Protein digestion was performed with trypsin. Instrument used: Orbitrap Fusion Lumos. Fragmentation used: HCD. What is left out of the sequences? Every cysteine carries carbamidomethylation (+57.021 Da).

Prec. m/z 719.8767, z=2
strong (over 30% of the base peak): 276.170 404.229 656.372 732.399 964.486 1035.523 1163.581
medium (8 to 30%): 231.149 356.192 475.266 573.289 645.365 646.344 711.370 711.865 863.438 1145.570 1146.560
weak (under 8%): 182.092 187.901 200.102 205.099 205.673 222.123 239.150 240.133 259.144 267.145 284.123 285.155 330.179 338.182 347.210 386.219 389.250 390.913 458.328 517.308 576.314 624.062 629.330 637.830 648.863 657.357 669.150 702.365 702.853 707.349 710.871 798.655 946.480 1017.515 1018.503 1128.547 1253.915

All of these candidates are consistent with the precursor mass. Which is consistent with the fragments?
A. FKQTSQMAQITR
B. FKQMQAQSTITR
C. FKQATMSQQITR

Answer: C

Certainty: almost certain, 99%
Peak annotations:
389.25,y3+
517.31,y4+
645.37,y5+
732.40,y6+
863.44,y7+
964.49,y8+
1035.52,y9+
646.34,y11++
276.17,b2+
404.23,b3+
475.27,b4+
576.31,b5+
707.35,b6+
1163.58,b10+
946.48,y8-H2O+
1017.52,y9-H2O+
1018.50,y9-NH3+
637.83,y11-NH3++
259.14,b2-NH3+
386.22,b3-H2O+
1145.57,b10-H2O+
1146.56,b10-NH3+
573.29,b10-H2O++
710.87,precursor-H2O++
200.10,internal QA
711.37,precursor-H2O++ isotope